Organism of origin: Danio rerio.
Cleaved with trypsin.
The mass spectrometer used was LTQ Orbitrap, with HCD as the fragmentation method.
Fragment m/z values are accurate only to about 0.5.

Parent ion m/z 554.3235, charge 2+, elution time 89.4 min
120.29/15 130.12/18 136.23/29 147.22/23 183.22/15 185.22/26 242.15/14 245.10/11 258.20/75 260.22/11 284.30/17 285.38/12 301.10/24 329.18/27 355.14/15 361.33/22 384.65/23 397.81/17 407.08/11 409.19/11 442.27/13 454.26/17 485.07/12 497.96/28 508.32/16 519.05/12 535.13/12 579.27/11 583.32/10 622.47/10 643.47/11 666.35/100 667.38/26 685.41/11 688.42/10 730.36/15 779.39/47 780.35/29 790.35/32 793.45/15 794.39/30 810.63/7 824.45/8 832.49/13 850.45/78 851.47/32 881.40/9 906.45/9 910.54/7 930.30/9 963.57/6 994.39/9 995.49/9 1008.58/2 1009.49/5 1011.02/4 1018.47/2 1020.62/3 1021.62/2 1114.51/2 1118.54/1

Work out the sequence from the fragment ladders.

Precursor at m/z 554.3235 and 2+, hence neutral mass 1106.632 Da.

The y-ion series, read from the C-terminus, with a start of 19.018 (water plus a proton):
y1 147.22: +128.20 = K/Q
y2 260.22: +113.00 = L/I
y3 361.33: +101.11 = T
y4 508.32: +146.99 = F
y5 579.27: +70.95 = A
y6 666.35: +87.08 = S
y7 779.39: +113.04 = L/I
y8 850.45: +71.06 = A
y9 963.57: +113.12 = L/I
y10 1020.62: +57.05 = G
Delta mass, final y ion to intact peptide (MH+): 87.02 = S

b ladder as read from the N-terminus, with a proton (1.007) as the base:
b(n) 258.20: +257.19 = possibly A + W, or C(+57.02) + P, or E + K/Q, or R + T
b(n) 329.18: +70.98 = A
b(n) 442.27: +113.09 = L/I

Match: SGIAISAFTIK, calculated mass 1106.634 Da. The steps do not tell L from I or K from Q, so the letters chosen there are not shown by the ladders.

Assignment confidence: confident
Peak identities: 120.29 is F immonium, 130.12 is y1-NH3, 147.22 is y1, 242.15 is y2-H2O, 258.20 is b3, 260.22 is y2, 301.10 is a4, 329.18 is b4, 361.33 is y3, 442.27 is b5, 508.32 is y4, 579.27 is y5, 666.35 is y6, 667.38 is y6 isotope, 779.39 is y7, 780.35 is y7 isotope, 832.49 is y8-H2O, 850.45 is y8, 851.47 is y8 isotope, 963.57 is y9, 1020.62 is y10, 1021.62 is y10 isotope